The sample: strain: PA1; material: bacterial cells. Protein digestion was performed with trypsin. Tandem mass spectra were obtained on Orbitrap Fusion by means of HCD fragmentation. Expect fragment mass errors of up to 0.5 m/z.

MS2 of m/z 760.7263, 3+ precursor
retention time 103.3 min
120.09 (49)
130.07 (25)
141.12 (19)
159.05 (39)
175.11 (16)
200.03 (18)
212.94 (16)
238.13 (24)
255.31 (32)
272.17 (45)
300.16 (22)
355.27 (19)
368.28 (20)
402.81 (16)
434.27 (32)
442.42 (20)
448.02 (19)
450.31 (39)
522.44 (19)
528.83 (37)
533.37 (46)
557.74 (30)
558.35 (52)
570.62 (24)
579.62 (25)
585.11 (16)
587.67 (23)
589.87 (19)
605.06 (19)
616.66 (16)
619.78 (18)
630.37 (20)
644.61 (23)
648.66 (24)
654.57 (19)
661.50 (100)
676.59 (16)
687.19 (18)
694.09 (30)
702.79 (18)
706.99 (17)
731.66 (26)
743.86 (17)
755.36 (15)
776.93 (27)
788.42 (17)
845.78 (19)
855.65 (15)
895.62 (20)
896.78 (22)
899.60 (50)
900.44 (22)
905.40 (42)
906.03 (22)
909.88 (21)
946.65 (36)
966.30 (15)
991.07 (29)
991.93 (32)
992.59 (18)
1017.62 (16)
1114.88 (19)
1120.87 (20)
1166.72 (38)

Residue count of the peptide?
The peptide has 19 residues.

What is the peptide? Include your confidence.
  WLGDIRDYFPASVVQVMQR - confident

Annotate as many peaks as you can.
661.50 is y5 | 120.09 is F immonium | 533.37 is y4 | 272.17 is a2 | 905.40 is y15^2 | 1166.72 is b9 | 946.65 is y8 | 434.27 is y3 | 991.07 is y17^2 | 300.16 is b2 | 1017.62 is y9 | 175.11 is y1